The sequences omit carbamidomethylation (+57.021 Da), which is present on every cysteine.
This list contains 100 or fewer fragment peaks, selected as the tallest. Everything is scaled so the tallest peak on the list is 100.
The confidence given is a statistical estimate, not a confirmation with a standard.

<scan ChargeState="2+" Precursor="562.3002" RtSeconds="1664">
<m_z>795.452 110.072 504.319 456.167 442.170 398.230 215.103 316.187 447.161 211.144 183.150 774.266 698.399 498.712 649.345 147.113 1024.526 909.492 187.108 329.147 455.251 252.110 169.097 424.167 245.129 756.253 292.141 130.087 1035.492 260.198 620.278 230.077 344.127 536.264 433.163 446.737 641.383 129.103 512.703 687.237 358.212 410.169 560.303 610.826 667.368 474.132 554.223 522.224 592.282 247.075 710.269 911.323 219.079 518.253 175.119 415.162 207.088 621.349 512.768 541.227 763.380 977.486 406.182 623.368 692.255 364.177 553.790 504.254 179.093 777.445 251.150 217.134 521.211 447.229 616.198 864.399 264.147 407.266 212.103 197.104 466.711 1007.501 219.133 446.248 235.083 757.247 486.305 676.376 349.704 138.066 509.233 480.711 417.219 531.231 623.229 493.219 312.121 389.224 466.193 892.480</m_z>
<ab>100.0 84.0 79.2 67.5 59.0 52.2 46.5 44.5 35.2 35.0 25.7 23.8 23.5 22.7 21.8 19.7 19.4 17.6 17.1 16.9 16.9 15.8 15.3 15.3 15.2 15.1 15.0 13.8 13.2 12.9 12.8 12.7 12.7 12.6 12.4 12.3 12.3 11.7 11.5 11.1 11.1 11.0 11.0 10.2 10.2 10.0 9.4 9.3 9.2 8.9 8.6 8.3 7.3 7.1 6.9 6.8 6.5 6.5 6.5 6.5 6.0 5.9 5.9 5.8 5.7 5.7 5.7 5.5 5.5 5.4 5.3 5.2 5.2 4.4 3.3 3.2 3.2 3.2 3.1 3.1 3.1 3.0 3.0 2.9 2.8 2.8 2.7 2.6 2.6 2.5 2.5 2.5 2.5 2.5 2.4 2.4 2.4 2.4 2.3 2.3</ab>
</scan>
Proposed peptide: VDNPGHPFIK - 0.99
PTMs: none; Molecular formula: C52H78N14O14; Matched intensity: 52%; Bond coverage: 9 of 9; Precursor neutral mass: 1122.586 Da; Residues the ladder does not order: none
Interpreted peaks:
ion	m/z
immonium H	110.072
y1-H2O	129.103
y1-NH3	130.087
y1	147.113
a2	187.108
int NP	212.103
b2	215.103
int PF-CO	217.134
int DN	230.077
int PF	245.129
y2	260.198
int PGH	292.141
b3-NH3	312.121
b3	329.147
y6++	349.704
int PFI	358.212
y7++	398.230
int NPGH	406.182
y3	407.266
y8-NH3++	446.737
y8++	455.251
b5-NH3	466.193
y4-H2O	486.305
y9-NH3++	504.254
y4	504.319
y9++	512.768
int PGHPF	536.264
parent-NH3++	553.790
a6	592.282
b6	620.278
y5	641.383
int PGHPFI	649.345
y6	698.399
y7	795.452
b8	864.399
y8	909.492
b9	977.486
y9-NH3	1007.501
y9	1024.526

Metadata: Species of origin: Homo sapiens. Fragmentation type: HCD.